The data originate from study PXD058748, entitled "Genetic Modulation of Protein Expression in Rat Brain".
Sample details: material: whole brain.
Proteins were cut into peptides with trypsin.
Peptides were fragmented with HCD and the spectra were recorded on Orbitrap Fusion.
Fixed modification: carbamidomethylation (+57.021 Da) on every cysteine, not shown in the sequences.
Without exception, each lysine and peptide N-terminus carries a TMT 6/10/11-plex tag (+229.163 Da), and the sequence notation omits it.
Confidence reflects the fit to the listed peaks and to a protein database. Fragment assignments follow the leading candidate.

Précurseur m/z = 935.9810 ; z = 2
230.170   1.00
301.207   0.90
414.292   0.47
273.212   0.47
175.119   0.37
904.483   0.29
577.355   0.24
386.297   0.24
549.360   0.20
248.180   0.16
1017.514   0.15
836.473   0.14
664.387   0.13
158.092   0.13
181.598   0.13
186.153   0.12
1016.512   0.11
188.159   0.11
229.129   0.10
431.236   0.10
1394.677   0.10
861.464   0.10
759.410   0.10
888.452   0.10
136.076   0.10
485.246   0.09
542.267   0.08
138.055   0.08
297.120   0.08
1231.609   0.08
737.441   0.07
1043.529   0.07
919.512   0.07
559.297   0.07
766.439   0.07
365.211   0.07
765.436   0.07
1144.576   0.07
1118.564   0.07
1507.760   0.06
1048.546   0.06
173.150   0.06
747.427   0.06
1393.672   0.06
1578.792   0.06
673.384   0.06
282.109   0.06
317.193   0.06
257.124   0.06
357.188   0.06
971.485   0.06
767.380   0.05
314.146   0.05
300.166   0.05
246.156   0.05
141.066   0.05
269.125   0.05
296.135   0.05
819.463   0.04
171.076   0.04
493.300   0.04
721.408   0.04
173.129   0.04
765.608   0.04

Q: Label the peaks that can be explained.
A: 230.170 is whole tag; 301.207 is b1; 414.292 is b2; 273.212 is a1; 175.119 is y1; 577.355 is b3; 386.297 is a2; 549.360 is a3; 836.473 is b6; 664.387 is b4; 158.092 is y1-NH3; 229.129 is y2-NH3; 431.236 is y5; 759.410 is y8; 888.452 is y9; 136.076 is Y immonium; 542.267 is y6-NH3; 737.441 is a5; 919.512 is b7-CH4SO; 559.297 is y6; 765.436 is b5; 1048.546 is b8-CH4SO; 747.427 is b5-H2O; 1393.672 is y14-CH4SO; 317.193 is y3; 257.124 is internal GGAA; 357.188 is y4-NH3; 971.485 is y10-CH4SO; 314.146 is internal QGGA; 300.166 is y3-NH3; 246.156 is y2

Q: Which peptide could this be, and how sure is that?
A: ALYSTAM(ox)ESIQGGAAR, almost certain

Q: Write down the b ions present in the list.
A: b1, b2, b3, b4, b5 and b6.

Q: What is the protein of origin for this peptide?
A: 1-phosphatidylinositol-4-phosphate 5-kinase (Pip5k1c, F1M8H6), residues 352 to 367.